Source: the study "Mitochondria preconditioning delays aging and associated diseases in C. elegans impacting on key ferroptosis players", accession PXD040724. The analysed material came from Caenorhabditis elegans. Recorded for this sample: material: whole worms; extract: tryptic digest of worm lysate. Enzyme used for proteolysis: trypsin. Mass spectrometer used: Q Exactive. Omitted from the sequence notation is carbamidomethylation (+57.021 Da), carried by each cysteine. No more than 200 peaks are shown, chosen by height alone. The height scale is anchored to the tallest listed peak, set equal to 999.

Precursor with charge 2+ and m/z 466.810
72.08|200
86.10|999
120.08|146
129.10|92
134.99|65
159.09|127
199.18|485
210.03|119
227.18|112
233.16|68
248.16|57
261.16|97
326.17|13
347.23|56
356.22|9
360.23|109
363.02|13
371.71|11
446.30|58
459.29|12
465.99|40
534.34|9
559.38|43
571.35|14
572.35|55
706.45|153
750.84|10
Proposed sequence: LIFIVVTK - firm, 99%
Modified residues: none; Calculated mass: 931.6106 Da; Explained intensity: 84%; Cleavages seen: 5 of 7; Source protein: Argonaute protein wago-1 (wago-1, Q21770); Residues: 789-796; Organism: Caenorhabditis elegans; Measured neutral mass: 931.605 Da; Order taken from the database: T7-K8
Fragment matches: 248.16 y2; 347.23 y3; 446.30 y4; 559.38 y5; 706.45 y6; 227.18 b2; 129.10 y1-H2O; 199.18 a2; 233.16 internal-IF-CO; 261.16 internal-IF; 360.23 internal-FIV; 72.08 imm(V); 86.10 imm(L/I); 120.08 imm(F)